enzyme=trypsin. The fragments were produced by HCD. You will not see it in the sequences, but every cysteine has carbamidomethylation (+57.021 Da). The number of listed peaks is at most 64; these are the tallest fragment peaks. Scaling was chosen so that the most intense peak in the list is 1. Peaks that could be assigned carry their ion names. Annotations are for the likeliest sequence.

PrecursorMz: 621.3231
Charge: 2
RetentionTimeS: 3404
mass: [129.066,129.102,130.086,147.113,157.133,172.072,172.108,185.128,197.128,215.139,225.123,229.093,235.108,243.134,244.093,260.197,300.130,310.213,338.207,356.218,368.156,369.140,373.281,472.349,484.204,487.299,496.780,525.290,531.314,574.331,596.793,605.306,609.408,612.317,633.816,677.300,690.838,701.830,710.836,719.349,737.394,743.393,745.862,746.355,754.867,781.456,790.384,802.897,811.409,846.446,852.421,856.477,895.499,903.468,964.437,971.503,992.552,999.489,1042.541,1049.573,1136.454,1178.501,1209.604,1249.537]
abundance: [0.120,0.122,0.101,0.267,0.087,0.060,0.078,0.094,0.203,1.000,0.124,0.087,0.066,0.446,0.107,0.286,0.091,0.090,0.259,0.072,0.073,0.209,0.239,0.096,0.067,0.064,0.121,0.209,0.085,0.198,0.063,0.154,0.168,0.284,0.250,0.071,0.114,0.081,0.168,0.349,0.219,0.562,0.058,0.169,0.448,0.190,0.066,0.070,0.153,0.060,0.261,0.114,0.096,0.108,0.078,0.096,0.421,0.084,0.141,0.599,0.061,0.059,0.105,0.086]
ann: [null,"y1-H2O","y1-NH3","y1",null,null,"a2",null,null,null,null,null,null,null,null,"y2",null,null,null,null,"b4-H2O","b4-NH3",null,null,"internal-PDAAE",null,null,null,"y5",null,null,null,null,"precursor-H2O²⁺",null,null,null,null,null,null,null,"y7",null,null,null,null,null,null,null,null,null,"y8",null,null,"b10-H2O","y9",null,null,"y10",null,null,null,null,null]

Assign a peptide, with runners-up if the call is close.
QAADLPDAAELK (99%)
Apparently also in the isolation window: GADFDYSAAAVR [z=2] - 129.07 b2; 244.09 b3; 487.30 y5; 574.33 y6; 737.39 y7; 852.42 y8; 999.49 y9